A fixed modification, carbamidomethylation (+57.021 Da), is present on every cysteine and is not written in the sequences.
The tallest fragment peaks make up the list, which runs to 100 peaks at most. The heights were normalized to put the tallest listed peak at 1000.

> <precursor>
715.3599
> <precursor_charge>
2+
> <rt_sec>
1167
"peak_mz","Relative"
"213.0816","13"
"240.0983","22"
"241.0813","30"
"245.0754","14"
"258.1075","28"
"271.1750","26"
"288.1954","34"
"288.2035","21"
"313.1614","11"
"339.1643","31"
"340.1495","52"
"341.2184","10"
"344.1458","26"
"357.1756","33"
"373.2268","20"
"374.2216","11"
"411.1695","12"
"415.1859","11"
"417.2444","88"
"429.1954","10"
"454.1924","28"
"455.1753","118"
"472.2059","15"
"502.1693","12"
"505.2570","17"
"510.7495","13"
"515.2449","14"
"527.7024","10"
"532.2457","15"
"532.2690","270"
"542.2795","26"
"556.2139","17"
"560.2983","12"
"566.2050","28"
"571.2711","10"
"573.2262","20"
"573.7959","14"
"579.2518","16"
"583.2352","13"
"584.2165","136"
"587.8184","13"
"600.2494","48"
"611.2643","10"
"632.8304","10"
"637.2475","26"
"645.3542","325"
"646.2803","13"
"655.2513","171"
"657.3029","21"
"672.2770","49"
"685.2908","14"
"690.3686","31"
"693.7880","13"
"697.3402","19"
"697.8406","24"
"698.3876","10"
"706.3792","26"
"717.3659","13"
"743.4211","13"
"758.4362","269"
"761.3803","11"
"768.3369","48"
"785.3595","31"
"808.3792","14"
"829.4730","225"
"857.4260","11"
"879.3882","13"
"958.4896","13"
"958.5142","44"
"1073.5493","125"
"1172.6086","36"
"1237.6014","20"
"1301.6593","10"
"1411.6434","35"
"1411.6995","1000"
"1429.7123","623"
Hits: {"QEVDEALIDELR": "secure"}
PTMs: none
Chemical formula: C60H100N16O24
Mass error: -3.1 ppm
Explained intensity: 63%
Cleavages seen: 10 of 11
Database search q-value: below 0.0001
Protein: Signal recognition particle protein (ffh, B2UPS9)
Position in protein: 193-204
Organism: Akkermansia muciniphila
Neutral mass: 1428.705 Da
Fragment assignments:
  240.0983 b2-H2O
  241.0813 b2-NH3
  245.0754 internal DE
  258.1075 b2
  271.1750 y2-NH3
  288.2035 y2
  339.1643 b3-H2O
  340.1495 b3-NH3
  344.1458 internal EVD
  357.1756 b3
  417.2444 y3
  429.1954 internal DEAL
  454.1924 b4-H2O
  455.1753 b4-NH3
  472.2059 b4
  515.2449 y4-NH3
  532.2690 y4
  583.2352 b5-H2O
  584.2165 b5-NH3
  645.3542 y5
  655.2513 b6-NH3
  672.2770 b6
  758.4362 y6
  768.3369 b7-NH3
  785.3595 b7
  829.4730 y7
  958.5142 y8
  1073.5493 y9
  1172.6086 y10
  1237.6014 b11-H2O
  1301.6593 y11
  1429.7123 prec

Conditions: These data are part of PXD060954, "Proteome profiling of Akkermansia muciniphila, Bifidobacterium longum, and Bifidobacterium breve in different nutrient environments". Source species: Akkermansia muciniphila ATCC BAA-835. Recorded for this sample: strain: ATCC BAA-835; treatment: monoculture; medium: BHI base medium; material: cell pellet; time: 24 h. Proteolytic enzyme: trypsin. The instrument was timsTOF Pro.